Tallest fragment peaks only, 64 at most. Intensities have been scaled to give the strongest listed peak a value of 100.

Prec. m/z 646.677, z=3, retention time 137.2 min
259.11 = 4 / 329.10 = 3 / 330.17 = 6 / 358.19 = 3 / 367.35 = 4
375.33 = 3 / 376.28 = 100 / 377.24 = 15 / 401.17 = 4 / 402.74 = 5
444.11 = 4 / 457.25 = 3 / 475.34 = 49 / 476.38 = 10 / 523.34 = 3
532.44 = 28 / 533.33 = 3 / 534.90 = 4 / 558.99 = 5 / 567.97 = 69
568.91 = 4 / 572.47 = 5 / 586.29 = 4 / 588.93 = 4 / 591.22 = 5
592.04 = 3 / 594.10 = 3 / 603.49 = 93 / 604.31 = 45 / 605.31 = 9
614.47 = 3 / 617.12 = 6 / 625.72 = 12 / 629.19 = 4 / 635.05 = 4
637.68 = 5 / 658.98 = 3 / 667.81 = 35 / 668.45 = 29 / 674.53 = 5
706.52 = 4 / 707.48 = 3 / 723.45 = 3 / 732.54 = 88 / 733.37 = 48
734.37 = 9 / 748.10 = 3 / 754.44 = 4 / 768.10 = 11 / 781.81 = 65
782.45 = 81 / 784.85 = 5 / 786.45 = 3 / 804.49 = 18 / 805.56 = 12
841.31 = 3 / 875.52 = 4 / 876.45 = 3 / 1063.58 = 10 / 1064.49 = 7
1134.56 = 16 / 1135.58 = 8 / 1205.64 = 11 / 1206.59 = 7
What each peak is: 376.28 (y(1) +K[TMT6plex]), 475.34 (y(2) +V), 367.35 (y(4)++ +EE), 804.49 (y(5) +A), 402.74 (y(5)++), 875.52 (y(6) +A), 617.12 (y(7)++ +K[TMT6plex]), 674.53 (y(8)++ +D), 748.10 (y(9)++ +F), 329.10 (b(3) +[Acetyl]-SQA), 444.11 (b(4) +D), 591.22 (b(5) +F), 1063.58 (b(7) +DK[TMT6plex]), 532.44 (b(7)++), 1134.56 (b(8) +A), 567.97 (b(8)++), 1205.64 (b(9) +A), 603.49 (b(9)++), 667.81 (b(10)++ +E), 732.54 (b(11)++ +E), 781.81 (b(12)++ +V), 586.29 (y(3)-H2O), 786.45 (y(5)-H2O), 377.24 (y(1) M+1), 476.38 (y(2) M+1), 876.45 (y(6) M+1), 1064.49 (b(7) M+1), 1135.58 (b(8) M+1), 1206.59 (b(9) M+1)
Sequences that fit: {"[Acetyl]-SQADFDK[TMT6plex]AAEEVK[TMT6plex]": "99%"}
Modifications: acetylation on the N-terminus, a TMT 6/10/11-plex tag on K7 and a TMT 6/10/11-plex tag on K13
Intensity explained: 66%
Backbone bonds with an ion: 10 of 12
Protein: Acyl-CoA-binding protein (Dbi, P11030)
Order taken from the database: S1-A3

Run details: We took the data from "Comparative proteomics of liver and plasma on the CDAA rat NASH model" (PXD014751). The sample material stems from Rattus norvegicus. Digested with trypsin. Fragmentation: CID; instrument: Orbitrap Fusion Lumos. Low-resolution MS/MS; allow 0.5 m/z on fragment masses.